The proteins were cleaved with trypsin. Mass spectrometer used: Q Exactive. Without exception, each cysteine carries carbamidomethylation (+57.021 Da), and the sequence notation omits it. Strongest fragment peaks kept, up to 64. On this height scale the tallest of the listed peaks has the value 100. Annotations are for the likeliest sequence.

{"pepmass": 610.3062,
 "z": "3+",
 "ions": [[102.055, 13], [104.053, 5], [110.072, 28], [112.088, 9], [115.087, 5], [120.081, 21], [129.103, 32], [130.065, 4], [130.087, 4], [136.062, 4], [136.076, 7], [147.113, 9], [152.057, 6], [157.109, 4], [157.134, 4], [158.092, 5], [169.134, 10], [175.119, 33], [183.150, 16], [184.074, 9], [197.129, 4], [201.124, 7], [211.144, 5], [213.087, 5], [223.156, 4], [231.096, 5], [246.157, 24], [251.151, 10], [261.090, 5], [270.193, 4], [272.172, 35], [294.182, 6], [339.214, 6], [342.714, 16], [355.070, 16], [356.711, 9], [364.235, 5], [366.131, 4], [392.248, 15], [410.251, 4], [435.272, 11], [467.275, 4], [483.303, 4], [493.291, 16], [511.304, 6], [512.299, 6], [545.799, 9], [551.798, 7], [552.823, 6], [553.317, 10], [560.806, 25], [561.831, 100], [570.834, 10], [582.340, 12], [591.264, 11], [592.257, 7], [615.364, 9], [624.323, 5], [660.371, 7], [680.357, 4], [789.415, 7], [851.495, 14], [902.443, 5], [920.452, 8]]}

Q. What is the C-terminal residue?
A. Arginine, R.

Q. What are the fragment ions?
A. 102.06 immonium E, 104.05 immonium M, 110.07 immonium H, 112.09 immonium R-NH3, 157.11 y1-H2O, 158.09 y1-NH3, 175.12 y1, 223.16 a2, 246.16 y2, 251.15 b2, 356.71 b7-H3PO4++, 364.24 b3, 435.27 b4, 615.36 b6-H3PO4, 660.37 y6, 789.42 y7, 902.44 y8-H2O, 920.45 y8

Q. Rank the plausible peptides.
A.
1. HLIAPT(ph)PVMEVLSDAR [99%]

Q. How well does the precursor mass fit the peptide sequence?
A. The error is +0.7 ppm relative to the theoretical m/z of 610.3058.

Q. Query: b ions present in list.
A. b2, b3 and b4.

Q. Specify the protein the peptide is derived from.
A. NAD-specific glutamate dehydrogenase (gdh-1, P00365), residues 452 to 467.